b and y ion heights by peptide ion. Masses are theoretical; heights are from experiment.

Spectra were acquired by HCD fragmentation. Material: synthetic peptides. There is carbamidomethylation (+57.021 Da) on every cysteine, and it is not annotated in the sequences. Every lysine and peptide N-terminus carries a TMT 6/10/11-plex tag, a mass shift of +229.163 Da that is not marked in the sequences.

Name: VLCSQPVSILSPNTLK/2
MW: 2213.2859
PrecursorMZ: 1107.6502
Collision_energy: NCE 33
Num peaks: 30
329.2386 41 b1+
376.2757 48 y1+
442.3227 35 b2+
489.3598 14 y2+
590.4075 12 y3+
602.3533 25 b3+
689.3854 24 b4+
699.4319 2 y11++
704.4504 3 y4+
801.5032 84 y5+
817.4440 100 b5+
888.5352 53 y6+
914.4967 4 b6+
1001.6193 36 y7+
1013.5651 26 b7+
1100.5972 18 b8+
1114.7034 11 y8+
1201.7354 27 y9+
1213.6812 16 b9+
1300.8037 4 y10+
1326.7653 25 b10+
1397.8566 57 y11+
1413.7974 22 b11+
1525.9152 4 y12+
1612.9471 4 y13+
1624.8929 1 b13+
1725.9407 1 b14+
1772.9778 2 y14+
1839.0248 2 b15+
1886.0619 3 y15+

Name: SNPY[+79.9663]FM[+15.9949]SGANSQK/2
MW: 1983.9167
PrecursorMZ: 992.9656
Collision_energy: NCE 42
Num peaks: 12
317.2022 58 b1+
376.2757 38 y1+
431.2452 100 b2+
504.3343 18 y2+
528.2979 9 b3+
591.3663 20 y3+
705.4092 13 y4+
771.3276 9 b4+
776.4464 7 y5+
833.4678 23 y6+
918.3960 6 b5+
920.4999 12 y7+

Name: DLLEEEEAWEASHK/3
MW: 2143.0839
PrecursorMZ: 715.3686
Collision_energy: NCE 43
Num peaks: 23
257.1710 40 y2++
300.6870 16 y3++
336.2055 9 y4++
345.1971 35 b1+
376.2757 100 y1+
400.7268 3 y5++
458.2812 42 b2+
493.7665 2 y6++
513.3347 45 y2+
571.3653 53 b3+
600.3667 41 y3+
671.4038 36 y4+
700.4079 62 b4+
800.4464 21 y5+
829.4504 55 b5+
958.4930 44 b6+
986.5257 6 y6+
1057.5629 2 y7+
1087.5356 38 b7+
1158.5728 25 b8+
1186.6053 1 y8+
1344.6521 2 b9+
1473.6947 1 b10+

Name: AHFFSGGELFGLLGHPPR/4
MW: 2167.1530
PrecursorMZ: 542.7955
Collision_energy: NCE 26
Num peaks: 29
219.6367 12 b2++
253.6453 8 y4++
282.1561 6 y5++
293.1710 65 b3++
366.7052 36 b4++
369.2245 60 y3+
410.2212 19 b5++
423.7509 12 y8++
438.2662 60 b2+
438.7319 5 b6++
497.2851 16 y9++
506.2834 9 y4+
531.7639 31 b8++
553.8271 16 y10++
563.3049 39 y5+
585.3347 24 b3+
588.3060 30 b9++
600.6525 13 b15+++
618.3484 8 y11++
646.8591 13 y12++
661.8402 9 b10++
675.3699 37 y13++
676.3889 22 y6+
690.3509 51 b11++
718.8859 100 y14++
746.8929 12 b12++
792.4201 26 y15++
846.4944 17 y8+
993.5629 7 y9+

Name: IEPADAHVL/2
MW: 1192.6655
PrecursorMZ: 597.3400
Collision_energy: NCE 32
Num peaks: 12
231.1703 3 y2+
343.2543 3 b1+
368.2292 5 y3+
439.2664 7 y4+
472.2969 10 b2+
482.2585 100 b7++
531.7927 24 b8++
640.3867 2 b4+
722.3832 1 y7+
755.4137 30 b5+
826.4508 68 b6+
963.5097 3 b7+

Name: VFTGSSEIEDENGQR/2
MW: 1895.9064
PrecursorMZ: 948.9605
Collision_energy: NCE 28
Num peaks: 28
175.1190 27 y1+
303.1775 4 y2+
329.2386 100 b1+
360.1990 8 y3+
474.2419 35 y4+
476.3070 41 b2+
577.3547 23 b3+
603.2845 89 y5+
634.3762 10 b4+
718.3115 21 y6+
721.4082 12 b5+
784.8448 3 y14++
808.4402 7 b6+
847.3541 8 y7+
937.4828 27 b7+
960.4381 16 y8+
1050.5669 17 b8+
1089.4807 4 y9+
1176.5127 9 y10+
1179.6095 18 b9+
1263.5448 7 y11+
1294.6365 49 b10+
1320.5663 21 y12+
1421.6139 20 y13+
1423.6791 16 b11+
1537.7219 4 b12+
1568.6824 35 y14+
1722.8020 4 b14+

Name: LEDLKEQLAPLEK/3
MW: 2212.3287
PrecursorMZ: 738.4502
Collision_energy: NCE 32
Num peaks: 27
343.2543 7 b1+
358.2312 8 y4++
376.2757 14 y1+
393.7498 2 y5++
472.2969 6 b2+
505.3183 9 y2+
529.3365 7 b5++
587.3238 27 b3+
593.8578 19 b6++
618.4024 4 y3+
657.8871 39 b7++
714.4291 60 b8++
715.4551 78 y4+
749.9477 100 b9++
757.4713 4 y9++
786.4922 25 y5+
798.4741 2 b10++
814.0134 36 y10++
855.0161 4 b11++
871.5269 7 y11++
899.5764 8 y6+
919.5374 7 b12++
936.0482 8 y12++
1027.6349 6 y7+
1156.6775 3 y8+
1314.7670 1 b7+
1498.8881 4 b9+

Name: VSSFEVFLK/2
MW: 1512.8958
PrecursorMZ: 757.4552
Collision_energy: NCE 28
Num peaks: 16
329.2386 100 b1+
376.2757 76 y1+
416.2707 29 b2+
489.3598 37 y2+
503.3027 20 b3+
636.4282 47 y3+
650.3711 17 b4+
735.4966 30 y4+
779.4137 41 b5+
864.5392 15 y5+
878.4821 25 b6+
1011.6076 7 y6+
1025.5505 16 b7+
1098.6396 8 y7+
1138.6345 14 b8+
1185.6716 24 y8+

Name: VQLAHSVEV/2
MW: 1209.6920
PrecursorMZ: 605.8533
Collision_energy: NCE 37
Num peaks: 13
118.0863 1 y1+
247.1288 3 y2+
329.2386 8 b1+
389.7423 74 b5++
433.2583 88 b6++
457.2972 19 b2+
482.7925 8 b7++
547.3138 14 b8++
570.2882 2 y5+
570.3813 34 b3+
641.4184 100 b4+
778.4773 8 b5+
865.5093 2 b6+

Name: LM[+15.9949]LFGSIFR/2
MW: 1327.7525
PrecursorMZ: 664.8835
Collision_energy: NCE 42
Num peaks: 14
175.1190 100 y1+
322.1874 14 y2+
343.2543 55 b1+
435.2714 9 y3+
490.2897 14 b2+
522.3035 4 y4+
579.3250 15 y5+
603.3737 11 b3+
726.3933 16 y6+
750.4421 4 b4+
807.4636 5 b5+
839.4774 17 y7+
894.4957 8 b6+
1007.5797 1 b7+